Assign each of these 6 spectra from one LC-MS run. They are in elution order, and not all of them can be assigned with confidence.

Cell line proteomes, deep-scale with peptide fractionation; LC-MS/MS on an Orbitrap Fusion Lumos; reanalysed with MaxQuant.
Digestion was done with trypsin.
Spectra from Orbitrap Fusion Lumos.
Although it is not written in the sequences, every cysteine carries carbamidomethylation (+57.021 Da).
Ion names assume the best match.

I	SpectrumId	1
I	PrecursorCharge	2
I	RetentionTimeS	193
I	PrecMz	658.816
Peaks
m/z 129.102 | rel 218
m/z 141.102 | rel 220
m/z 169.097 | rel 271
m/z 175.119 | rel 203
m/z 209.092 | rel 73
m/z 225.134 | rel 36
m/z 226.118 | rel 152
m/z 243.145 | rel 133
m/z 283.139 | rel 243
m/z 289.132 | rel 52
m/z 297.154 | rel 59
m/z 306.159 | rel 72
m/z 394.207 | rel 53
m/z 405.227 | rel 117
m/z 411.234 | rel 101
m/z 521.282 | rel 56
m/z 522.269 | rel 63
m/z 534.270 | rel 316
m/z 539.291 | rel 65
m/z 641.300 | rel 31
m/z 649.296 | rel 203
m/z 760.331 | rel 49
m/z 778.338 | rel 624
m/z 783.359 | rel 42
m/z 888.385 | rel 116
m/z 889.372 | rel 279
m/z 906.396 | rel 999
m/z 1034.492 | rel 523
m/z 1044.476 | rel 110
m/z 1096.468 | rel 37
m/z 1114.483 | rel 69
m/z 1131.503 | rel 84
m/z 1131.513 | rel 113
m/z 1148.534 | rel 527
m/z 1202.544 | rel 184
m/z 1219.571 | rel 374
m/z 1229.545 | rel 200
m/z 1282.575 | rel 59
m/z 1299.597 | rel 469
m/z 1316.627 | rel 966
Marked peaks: no assignments
Best candidate: none found

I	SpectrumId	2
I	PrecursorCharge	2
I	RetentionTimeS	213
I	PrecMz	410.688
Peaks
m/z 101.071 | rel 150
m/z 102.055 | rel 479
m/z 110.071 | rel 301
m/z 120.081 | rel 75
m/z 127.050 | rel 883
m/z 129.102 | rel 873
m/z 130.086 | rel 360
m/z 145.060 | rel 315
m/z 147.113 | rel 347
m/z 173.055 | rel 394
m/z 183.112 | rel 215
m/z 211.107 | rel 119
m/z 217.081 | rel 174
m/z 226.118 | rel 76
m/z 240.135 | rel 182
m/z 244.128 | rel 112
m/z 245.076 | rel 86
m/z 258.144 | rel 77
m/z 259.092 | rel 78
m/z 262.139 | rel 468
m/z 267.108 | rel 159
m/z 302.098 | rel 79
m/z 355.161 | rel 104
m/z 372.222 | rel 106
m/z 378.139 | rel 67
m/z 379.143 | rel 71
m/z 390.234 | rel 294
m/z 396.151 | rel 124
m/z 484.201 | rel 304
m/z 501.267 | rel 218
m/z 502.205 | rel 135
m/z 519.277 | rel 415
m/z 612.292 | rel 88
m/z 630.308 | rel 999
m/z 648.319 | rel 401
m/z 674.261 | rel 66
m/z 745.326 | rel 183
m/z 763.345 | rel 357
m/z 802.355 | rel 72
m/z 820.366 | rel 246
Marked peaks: no assignments
Best candidate: no reliable match

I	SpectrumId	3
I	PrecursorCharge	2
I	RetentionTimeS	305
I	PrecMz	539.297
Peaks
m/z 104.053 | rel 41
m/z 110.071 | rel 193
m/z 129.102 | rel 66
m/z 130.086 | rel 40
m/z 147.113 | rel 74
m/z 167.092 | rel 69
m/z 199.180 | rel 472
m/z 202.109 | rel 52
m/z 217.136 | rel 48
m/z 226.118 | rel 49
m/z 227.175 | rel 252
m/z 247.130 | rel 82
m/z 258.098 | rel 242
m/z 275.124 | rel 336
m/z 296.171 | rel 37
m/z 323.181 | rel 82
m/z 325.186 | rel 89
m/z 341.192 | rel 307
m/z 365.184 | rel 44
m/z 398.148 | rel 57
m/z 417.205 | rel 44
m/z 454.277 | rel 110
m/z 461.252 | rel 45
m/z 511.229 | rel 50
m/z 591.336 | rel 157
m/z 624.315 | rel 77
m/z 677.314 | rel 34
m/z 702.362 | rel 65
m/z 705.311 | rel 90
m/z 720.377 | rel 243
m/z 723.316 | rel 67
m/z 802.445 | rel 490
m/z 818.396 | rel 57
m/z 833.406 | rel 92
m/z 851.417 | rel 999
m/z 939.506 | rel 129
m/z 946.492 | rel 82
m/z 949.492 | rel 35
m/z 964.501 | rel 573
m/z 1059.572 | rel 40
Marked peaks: no assignments
Best candidate: not identified

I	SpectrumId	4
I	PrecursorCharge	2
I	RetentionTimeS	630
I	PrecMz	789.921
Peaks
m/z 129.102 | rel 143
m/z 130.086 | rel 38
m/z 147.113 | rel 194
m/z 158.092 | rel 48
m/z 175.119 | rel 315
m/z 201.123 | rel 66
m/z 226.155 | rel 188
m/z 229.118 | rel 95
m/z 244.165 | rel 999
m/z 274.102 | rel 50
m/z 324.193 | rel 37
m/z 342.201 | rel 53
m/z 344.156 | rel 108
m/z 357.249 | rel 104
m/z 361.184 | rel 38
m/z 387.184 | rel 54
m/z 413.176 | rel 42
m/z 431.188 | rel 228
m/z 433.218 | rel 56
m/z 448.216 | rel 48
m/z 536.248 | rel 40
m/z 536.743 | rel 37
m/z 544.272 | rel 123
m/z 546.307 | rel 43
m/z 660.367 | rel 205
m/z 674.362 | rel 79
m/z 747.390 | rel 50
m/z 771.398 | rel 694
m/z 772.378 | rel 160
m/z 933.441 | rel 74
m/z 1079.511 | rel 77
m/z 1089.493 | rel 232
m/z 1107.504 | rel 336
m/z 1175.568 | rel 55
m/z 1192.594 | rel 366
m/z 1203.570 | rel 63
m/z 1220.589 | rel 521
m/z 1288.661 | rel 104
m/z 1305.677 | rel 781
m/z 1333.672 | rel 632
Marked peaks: no assignments
Best candidate: no confident match

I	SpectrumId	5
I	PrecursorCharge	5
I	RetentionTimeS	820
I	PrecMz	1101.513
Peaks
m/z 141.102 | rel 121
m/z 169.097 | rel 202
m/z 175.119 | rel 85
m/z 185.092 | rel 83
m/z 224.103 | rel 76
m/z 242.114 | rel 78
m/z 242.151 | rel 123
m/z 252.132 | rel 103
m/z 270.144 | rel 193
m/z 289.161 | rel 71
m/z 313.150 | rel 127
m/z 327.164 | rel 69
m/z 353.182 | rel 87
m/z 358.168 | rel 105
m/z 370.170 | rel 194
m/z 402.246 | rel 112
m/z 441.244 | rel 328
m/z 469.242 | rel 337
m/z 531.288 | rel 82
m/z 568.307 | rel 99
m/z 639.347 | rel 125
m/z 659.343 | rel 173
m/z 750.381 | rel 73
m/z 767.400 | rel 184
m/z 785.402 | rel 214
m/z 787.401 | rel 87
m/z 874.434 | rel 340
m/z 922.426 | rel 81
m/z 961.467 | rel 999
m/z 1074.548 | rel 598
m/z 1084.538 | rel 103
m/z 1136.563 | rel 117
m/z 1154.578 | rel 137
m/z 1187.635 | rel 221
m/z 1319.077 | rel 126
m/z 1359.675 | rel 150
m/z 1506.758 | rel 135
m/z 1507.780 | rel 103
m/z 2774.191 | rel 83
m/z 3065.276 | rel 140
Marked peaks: no assignments
Best candidate: not identified

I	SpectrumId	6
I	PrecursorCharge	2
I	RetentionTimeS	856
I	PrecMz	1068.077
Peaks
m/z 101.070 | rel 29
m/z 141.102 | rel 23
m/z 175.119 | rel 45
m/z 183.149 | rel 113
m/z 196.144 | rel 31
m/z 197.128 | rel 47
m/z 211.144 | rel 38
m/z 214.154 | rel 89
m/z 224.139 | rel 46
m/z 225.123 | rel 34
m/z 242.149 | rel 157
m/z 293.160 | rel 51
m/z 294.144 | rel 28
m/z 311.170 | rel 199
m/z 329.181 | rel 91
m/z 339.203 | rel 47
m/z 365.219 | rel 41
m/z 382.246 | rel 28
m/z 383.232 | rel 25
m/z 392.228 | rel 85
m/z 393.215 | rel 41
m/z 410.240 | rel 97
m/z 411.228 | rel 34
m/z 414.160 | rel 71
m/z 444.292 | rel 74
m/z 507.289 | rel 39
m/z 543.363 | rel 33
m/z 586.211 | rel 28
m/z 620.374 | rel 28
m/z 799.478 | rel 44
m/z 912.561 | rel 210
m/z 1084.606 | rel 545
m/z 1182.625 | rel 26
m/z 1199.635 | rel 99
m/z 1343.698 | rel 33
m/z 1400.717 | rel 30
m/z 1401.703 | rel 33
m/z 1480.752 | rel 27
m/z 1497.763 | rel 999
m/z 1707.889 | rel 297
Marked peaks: no assignments
Best candidate: not identified